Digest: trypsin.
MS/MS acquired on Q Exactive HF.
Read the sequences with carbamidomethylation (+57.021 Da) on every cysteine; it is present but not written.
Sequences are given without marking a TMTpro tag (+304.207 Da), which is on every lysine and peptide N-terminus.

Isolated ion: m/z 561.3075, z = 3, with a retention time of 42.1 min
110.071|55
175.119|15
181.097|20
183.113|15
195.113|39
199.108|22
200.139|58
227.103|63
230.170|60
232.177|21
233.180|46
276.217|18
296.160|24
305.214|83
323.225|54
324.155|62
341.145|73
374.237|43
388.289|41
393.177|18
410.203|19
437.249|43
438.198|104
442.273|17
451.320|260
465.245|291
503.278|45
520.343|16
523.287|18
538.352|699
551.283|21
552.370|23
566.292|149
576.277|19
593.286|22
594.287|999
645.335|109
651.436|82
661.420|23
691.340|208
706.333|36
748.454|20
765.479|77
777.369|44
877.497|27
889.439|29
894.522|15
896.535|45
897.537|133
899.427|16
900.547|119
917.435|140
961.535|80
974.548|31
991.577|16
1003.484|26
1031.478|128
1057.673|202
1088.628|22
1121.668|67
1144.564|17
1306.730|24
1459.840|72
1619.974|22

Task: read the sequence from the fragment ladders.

Precursor m/z 561.3075, charge 3+, neutral mass 1680.901 Da.

y-ion series, C-terminus onward, starting at 19.018 (water plus a proton):
y1 451.320: +432.302 = K(+304.21)
y2 538.352: +87.032 = S
y3 651.436: +113.084 = L/I
y4 765.479: +114.043 = N
y5 894.522: +129.043 = E
y6 991.577: +97.055 = P
y7 1088.628: +97.051 = P
What is left from the last y ion to MH+: 593.28 = maybe C(+57.02) + E, after taking off the terminal +304.21; order not shown

Stepping through the b ions from the N-terminus, beginning from a proton (1.007):
b1 465.245: +464.238 = C(+57.02) with the terminal +304.21
b2 594.287: +129.042 = E
b3 691.340: +97.053 = P
b5 917.435: +226.095 = maybe E + P; order not shown
b6 1031.478: +114.043 = N
b7 1144.564: +113.086 = L/I
Subtract the last b ion from the whole peptide (MH+, less water): 519.33 = maybe K(+304.21) + S; order not shown

Spectrum assigned to CEPPENISK (calc. 1680.900 Da). Caveat: nothing in these steps tells L from I.

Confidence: 0.99
Assignments:
451.32,y1
538.35,y2
651.44,y3
765.48,y4
894.52,y5
991.58,y6
1088.63,y7
465.25,b1
594.29,b2
691.34,b3
917.44,b5
1031.48,b6
1144.56,b7
520.34,y2-18
748.45,y4-17
374.24,y4-18^2+
877.50,y5-17
974.55,y6-17
576.28,b2-18
899.43,b5-18
437.25,a1
566.29,a2
889.44,a5
1003.48,a6
195.11,internal-PP
199.11,internal-EP-28
227.10,internal-EP
324.16,internal-EPP
341.15,internal-PEN
438.20,internal-PPEN
551.28,internal-PPENI
305.21,tag ion